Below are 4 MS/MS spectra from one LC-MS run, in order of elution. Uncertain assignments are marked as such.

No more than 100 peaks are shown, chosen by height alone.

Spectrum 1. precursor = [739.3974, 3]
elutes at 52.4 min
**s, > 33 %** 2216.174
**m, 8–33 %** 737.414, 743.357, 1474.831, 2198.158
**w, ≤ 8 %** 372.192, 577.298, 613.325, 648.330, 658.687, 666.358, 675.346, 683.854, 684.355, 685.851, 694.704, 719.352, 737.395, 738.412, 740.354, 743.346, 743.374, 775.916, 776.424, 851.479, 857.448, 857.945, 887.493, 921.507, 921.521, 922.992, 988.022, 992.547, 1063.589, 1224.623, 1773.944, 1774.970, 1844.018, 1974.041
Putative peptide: EIEAGKDPK[Carbamidomethyl]QAAAIAYSIQR
Probability correct: 0.40
Assignments: 2216.174 is precursor, 743.357 is b7, 737.414 is y13^2, 1974.041 is y18, 737.395 is y6, 648.330 is b12^2, 666.358 is y5, 577.298 is b10^2, 921.521 is y8, 675.346 is b13-17^2, 1224.623 is b11, 658.687 is y18^3, 887.493 is y16^2, 684.355 is b13^2 iso1, 683.854 is b13^2, 775.916 is b15^2, 776.424 is b15^2 iso1, 992.547 is y9, 857.945 is b16^2 iso1, 1063.589 is y10, 857.448 is b16^2

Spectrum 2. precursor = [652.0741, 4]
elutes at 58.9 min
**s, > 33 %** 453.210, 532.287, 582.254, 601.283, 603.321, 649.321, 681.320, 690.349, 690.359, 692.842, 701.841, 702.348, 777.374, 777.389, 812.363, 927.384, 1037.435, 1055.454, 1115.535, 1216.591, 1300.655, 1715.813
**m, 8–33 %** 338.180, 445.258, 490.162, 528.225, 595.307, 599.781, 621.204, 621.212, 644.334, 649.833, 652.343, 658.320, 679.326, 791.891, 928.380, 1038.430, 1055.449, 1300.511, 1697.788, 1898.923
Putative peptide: KEQSGHYWVTVSPTDLSSASAAQR
Probability correct: 0.90
Assignments: 1715.813 is b15, 777.389 is y8, 812.363 is b7-18, 532.287 is y5, 690.349 is y7, 649.321 is b11-18^2, 701.841 is b12^2, 1216.591 is b10, 692.842 is b12-18^2, 603.321 is y6, 1115.535 is b9, 601.283 is int. PTDLSS, 702.348 is b12^2 iso1, 1697.788 is b15-18, 445.258 is y4, 1898.923 is b17-17, 658.320 is b11^2, 599.781 is b10-18^2, 791.891 is b14-18^2

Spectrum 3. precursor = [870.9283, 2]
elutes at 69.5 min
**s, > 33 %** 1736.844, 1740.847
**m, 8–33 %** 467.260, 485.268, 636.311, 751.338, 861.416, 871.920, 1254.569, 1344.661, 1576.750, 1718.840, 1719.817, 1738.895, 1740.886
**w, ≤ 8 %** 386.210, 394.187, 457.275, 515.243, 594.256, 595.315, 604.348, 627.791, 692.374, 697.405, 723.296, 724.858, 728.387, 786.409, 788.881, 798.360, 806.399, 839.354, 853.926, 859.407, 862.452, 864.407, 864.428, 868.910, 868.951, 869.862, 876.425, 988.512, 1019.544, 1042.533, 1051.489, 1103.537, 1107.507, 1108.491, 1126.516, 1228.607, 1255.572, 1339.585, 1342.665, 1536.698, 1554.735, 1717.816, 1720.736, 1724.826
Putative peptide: IANSVFGDAIDPSNYR isolated at M+2
Probability correct: 0.90
Assignments: 636.311 is y5, 751.338 is y6, 861.416 is precursor-17^2, 1254.569 is y11, 485.268 is b5, 467.260 is b5-18, 1554.735 is y14, 864.428 is y7, 1107.507 is y10, 1103.537 is b11, 988.512 is b10, 1255.572 is y11 iso1, 627.791 is y11^2, 457.275 is a5, 1536.698 is y14-18

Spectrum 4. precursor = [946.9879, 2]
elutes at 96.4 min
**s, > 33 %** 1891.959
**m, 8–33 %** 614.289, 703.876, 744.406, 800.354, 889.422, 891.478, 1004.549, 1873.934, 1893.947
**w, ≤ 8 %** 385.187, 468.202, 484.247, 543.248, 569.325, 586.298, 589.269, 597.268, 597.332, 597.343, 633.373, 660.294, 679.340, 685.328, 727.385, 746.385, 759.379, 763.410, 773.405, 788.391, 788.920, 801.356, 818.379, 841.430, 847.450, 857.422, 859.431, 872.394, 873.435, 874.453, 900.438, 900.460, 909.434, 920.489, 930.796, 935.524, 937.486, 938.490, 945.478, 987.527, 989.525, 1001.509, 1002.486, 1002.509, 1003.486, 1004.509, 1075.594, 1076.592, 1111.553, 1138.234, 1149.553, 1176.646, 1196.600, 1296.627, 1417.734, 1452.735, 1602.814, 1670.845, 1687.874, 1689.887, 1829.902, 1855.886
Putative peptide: IQNQLFFIATQNAQAW
Probability correct: 0.99
Assignments: 744.406 is b6, 889.422 is y8, 1004.549 is b8, 891.478 is b7, 800.354 is y7-18, 801.356 is y7-18 iso1, 1670.845 is b15-18, 597.332 is b5, 818.379 is y7, 484.247 is b4, 1002.509 is y9, 1075.594 is b9, 872.394 is y8-17, 1176.646 is b10, 987.527 is b8-17, 727.385 is b6-17, 874.453 is b7-17, 1149.553 is y10, 589.269 is y5, 1076.592 is b9 iso1, 1296.627 is y11

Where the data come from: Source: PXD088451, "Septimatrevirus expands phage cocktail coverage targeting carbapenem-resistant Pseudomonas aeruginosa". Septimatrevirus and Pbunavirus phages were isolated and characterized for host range against carbapenem-resistant Pseudomonas aeruginosa, cytotoxicity and cocktail stability. Proteomics was used to characterize a purified phage preparation (virion proteins); a single run is deposited. The protein sample was treated with trypsin for digestion. What were the spectra measured on? timsTOF HT.